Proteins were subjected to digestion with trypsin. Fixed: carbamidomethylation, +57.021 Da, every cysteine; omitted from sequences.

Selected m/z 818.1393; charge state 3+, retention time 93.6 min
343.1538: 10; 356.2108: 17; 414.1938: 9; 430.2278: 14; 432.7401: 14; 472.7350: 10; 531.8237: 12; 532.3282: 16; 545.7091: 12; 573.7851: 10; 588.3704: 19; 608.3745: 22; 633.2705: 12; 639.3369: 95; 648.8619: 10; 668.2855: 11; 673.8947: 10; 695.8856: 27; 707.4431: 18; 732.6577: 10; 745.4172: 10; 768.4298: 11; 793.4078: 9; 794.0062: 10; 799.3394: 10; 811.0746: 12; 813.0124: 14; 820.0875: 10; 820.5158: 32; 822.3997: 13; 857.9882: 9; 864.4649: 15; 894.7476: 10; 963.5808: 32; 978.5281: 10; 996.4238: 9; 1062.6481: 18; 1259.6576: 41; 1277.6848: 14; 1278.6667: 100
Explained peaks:
| m/z | ion |
|---|---|
| 432.7401 | y8 2+ |
| 978.5281 | y9 |
| 1277.6848 | y12 |
| 639.3369 | y12 2+ |
| 695.8856 | y13 2+ |
| 745.4172 | y14 2+ |
| 963.5808 | b10 |
| 1062.6481 | b11 |
| 1259.6576 | y12-H2O |
| 414.1938 | internal PTTN |
Top hit: IAE(me)PIGLIAAVIPTTNPTSTAIFK (0.35)
Neutral mass: 2451.396 Da